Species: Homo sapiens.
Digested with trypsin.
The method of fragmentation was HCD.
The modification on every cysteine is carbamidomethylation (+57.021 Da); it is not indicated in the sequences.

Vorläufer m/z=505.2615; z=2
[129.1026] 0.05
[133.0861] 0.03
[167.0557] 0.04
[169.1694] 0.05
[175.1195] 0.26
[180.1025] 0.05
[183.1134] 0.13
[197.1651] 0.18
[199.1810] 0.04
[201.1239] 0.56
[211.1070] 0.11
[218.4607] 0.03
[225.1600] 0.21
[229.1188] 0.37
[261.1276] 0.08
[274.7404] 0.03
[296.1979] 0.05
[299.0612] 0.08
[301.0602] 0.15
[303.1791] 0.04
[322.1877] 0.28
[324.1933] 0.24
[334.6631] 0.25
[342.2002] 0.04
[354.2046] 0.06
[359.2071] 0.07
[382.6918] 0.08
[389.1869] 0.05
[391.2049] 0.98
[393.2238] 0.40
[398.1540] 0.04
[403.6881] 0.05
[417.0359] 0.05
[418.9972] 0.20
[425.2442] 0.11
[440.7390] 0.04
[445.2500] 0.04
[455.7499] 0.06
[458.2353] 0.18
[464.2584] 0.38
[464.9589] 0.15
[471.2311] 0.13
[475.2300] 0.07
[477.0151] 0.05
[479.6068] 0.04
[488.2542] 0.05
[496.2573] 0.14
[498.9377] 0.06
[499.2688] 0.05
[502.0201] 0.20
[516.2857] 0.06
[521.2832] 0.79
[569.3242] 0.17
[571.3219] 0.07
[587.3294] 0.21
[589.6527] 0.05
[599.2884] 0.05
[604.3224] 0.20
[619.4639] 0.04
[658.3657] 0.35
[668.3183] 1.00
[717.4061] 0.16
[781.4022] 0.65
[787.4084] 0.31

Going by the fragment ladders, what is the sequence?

The precursor ion at m/z 505.2615 carries charge 2+, so its neutral mass is 1008.508 Da.

The y-ion series, read from the C-terminus, with a start of 19.018 (water plus a proton):
y1 175.1195: +156.1017 = R
y2 322.1877: +147.0682 = F
y3 393.2238: +71.0361 = A
y4 521.2832: +128.0594 = Q
y5 668.3183: +147.0351 = M(+15.99)
y6 781.4022: +113.0839 = L/I
End of the y ladder to MH+: 228.11 = possibly D + L/I, or E + V

b series, read from the N-terminus, starting from a proton (1.007):
b2 229.1188: +228.1115 = possibly D + L/I, or E + V, or M + P
b3 342.2002: +113.0814 = L/I

From these steps alone: {228.1115}LM(+15.99)QAFR. Mass does not tell L from I, so L stands for either.

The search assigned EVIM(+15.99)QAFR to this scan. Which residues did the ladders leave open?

EV accounts for the 228.1115 gap (calc. 228.111).
The whole peptide comes to 1008.506 Da, against 1008.508 measured.

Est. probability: 0.99
Interpreted peaks: 175.1195 [y1] | 322.1877 [y2] | 393.2238 [y3] | 521.2832 [y4] | 668.3183 [y5] | 334.6631 [y5++] | 781.4022 [y6] | 391.2049 [y6++] | 440.7390 [y7++] | 229.1188 [b2] | 342.2002 [b3] | 604.3224 [y5-CH4SO] | 717.4061 [y6-CH4SO] | 359.2071 [y6-CH4SO++] | 382.6918 [y6-NH3++] | 211.1070 [b2-H2O] | 324.1933 [b3-H2O] | 471.2311 [b4-H2O] | 599.2884 [b5-H2O] | 201.1239 [a2] | 496.2573 [precursor-H2O++] | 261.1276 [IM(+15.99) internal] | 389.1869 [IM(+15.99)Q internal] | 488.2542 [VIM(+15.99)Q internal]